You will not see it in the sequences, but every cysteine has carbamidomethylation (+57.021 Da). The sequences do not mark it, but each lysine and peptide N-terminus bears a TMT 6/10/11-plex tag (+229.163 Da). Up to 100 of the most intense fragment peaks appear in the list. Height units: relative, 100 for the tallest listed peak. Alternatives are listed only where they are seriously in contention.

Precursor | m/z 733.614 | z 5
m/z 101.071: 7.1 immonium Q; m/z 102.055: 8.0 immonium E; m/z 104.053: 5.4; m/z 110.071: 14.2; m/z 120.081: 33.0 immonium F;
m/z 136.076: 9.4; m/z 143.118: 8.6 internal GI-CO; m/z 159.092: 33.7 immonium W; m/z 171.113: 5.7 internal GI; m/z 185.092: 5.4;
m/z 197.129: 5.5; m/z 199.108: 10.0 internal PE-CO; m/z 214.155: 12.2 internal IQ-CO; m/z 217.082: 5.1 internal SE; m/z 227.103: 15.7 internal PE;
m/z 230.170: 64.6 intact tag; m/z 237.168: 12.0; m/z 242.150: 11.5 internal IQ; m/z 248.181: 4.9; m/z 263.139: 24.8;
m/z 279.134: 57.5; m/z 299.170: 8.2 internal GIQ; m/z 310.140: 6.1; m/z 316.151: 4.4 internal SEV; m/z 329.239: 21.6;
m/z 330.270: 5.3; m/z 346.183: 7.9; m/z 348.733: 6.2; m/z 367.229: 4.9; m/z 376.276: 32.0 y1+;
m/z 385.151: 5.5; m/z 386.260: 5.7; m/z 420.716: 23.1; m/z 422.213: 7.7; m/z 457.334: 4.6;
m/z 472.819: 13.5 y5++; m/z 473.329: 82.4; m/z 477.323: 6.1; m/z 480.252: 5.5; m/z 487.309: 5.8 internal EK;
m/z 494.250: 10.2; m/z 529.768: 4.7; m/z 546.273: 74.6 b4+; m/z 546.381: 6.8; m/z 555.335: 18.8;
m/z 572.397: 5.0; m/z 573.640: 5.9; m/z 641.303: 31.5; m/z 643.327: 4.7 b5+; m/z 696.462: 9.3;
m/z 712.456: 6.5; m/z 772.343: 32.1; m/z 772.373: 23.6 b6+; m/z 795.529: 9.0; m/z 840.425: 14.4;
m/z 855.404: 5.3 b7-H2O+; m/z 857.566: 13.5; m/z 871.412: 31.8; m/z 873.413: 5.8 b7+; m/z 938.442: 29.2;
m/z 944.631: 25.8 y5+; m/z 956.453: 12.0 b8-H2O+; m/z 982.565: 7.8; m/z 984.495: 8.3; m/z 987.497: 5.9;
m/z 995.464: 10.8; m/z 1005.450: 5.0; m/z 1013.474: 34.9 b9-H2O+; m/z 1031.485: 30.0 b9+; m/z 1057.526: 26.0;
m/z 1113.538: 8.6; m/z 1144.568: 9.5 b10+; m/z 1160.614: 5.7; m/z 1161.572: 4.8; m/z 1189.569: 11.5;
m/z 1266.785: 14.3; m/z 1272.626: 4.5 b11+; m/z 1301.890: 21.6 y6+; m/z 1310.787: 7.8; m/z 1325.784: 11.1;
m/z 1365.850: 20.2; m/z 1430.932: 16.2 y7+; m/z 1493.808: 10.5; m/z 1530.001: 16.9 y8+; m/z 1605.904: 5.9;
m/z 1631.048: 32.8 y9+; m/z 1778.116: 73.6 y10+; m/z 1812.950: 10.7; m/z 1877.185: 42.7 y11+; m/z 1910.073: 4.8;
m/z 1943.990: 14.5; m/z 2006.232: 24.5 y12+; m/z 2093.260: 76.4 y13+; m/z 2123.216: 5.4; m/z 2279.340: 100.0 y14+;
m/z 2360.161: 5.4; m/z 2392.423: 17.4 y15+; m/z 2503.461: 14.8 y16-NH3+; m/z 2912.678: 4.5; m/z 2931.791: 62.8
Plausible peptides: {"GGSDPETTGIQIWSEVFTVEKPGGKK": "99%"}
Modified residues: only the fixed ones
Theoretical neutral mass: 3663.0331 Da
Share of listed intensity explained: 53%
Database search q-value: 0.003
From protein: Atlastin-3 (ATL3, Q6DD88)
Position in protein: 110-135
Observed mass: 3663.034 Da
Order not fixed by the main ion series: G1-D4, T8-G9, P22-K25

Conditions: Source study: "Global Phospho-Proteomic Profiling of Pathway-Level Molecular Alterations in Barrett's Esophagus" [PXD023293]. The analysed material came from Homo sapiens. The sample: material: esophageal biopsy; multiplexed: Barrett's esophagus, paired adjacent normal and non-Barrett's control biopsies. Protein cleavage by trypsin. Measured on Q Exactive HF-X. Note that fragments of known charge are reported as if singly charged.